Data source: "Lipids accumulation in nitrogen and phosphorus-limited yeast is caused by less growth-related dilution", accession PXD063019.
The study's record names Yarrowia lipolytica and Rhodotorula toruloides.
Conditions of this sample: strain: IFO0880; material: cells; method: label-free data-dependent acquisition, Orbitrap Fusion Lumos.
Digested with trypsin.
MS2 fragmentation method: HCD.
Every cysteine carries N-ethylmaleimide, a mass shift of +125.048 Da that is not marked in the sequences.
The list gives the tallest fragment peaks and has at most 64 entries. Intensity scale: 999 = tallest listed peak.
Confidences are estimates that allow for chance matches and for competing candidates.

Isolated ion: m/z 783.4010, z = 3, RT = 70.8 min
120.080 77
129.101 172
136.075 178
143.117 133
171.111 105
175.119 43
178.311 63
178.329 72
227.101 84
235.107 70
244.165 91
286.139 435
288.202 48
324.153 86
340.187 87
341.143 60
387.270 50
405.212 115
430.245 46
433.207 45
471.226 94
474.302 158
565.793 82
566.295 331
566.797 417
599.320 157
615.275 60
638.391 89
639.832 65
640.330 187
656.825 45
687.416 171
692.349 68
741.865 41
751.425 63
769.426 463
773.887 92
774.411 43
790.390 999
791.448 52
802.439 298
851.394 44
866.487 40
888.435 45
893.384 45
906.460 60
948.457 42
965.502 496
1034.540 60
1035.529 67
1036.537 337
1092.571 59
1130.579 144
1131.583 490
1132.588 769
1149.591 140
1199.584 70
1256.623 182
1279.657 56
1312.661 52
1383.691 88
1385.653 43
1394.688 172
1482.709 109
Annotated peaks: 175.119 [y(1) +R]; 288.202 [y(2) +L]; 387.270 [y(3) +V]; 474.302 [y(4) +S]; 687.416 [y(6) +NV]; 802.439 [y(7) +D]; 965.502 [y(8) +Y]; 1036.537 [y(9) +A]; 1199.584 [y(10) +Y]; 1256.623 [y(11) +G]; 1385.653 [y(12) +E]; 1482.709 [y(13) +P]; 741.865 [y(13)²⁺]; 790.390 [y(14)²⁺ +P]; 171.111 [b(2) +GI]; 638.391 [b(6)]; 769.426 [b(7) +M]; 866.487 [b(8) +P]; 1092.571 [b(10) +PE]; 1149.591 [b(11) +G]; 1312.661 [b(12) +Y]; 656.825 [b(12)²⁺]; 1383.691 [b(13) +A]; 692.349 [b(13)²⁺]; 773.887 [b(14)²⁺ +Y]; 751.425 [b(7)-H2O]; 1131.583 [b(11)-H2O]; 566.295 [b(11)-H2O²⁺]; 143.117 [a(2)]; 227.101 [int(PE)]; 235.107 [int(YA)]; 324.153 [int(PPE)]; 340.187 [int(PEL)]; 471.226 [int(PELM)]; 615.275 [int(PPEGYA)]; 136.075 [immonium Y]; 566.797 [b(11)-H2O²⁺+i]
Best candidate: GIKPELMPPEGYAYDNVSVLR (prob. 0.99)
Mods: none
Calculated monoisotopic mass: 2347.1882 Da
Intensity explained: 66%
Backbone bonds with an ion: 15 of 20
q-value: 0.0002
Residues the ladder does not order: G1-I2, K3-L6, N16-V17